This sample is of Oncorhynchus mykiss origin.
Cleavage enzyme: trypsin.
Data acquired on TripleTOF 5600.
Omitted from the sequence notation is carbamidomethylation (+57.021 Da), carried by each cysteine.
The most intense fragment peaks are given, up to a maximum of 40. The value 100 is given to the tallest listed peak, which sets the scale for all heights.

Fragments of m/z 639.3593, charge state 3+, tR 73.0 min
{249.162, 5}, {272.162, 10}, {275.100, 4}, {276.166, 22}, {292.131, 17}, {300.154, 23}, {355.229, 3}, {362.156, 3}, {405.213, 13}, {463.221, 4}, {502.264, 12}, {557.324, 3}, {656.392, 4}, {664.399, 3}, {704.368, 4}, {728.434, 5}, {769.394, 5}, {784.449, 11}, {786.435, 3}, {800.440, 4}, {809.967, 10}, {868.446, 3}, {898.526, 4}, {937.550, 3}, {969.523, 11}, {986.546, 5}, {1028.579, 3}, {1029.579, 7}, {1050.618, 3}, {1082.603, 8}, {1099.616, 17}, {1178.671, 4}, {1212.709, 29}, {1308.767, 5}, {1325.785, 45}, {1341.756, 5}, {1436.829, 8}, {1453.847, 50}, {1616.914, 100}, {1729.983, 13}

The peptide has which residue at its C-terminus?
R, that is, arginine.

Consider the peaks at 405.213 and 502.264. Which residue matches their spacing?
With a residue mass of 97.053, proline (P) matches the gap of 97.051.

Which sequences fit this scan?
DAIYQLILTVQRPETR (firm, 99%)

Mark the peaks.
272.162 a3 | 276.166 y2 | 292.131 YQ internal | 300.154 b3 | 405.213 y3 | 463.221 b4 | 502.264 y4 | 704.368 b6 | 769.394 y6-NH3 | 786.435 y6 | 800.440 y13-NH3²⁺ | 969.523 y8-NH3 | 986.546 y8 | 1082.603 y9-NH3 | 1099.616 y9 | 1212.709 y10 | 1308.767 y11-NH3 | 1325.785 y11 | 1436.829 y12-NH3 | 1453.847 y12 | 1616.914 y13 | 1729.983 y14

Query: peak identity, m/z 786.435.
The peak at m/z 786.435 is y6: the last 6 residues (QRPETR), charge 1+.

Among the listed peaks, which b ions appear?
b3, b4 and b6.

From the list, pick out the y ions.
y2, y3, y4, y6, y8, y9, y10, y11, y12, y13 and y14.

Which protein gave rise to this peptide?
PDZ and LIM domain protein 3 (A0A8C7QMC9), residues 71 to 86 (shared; other genes: 3).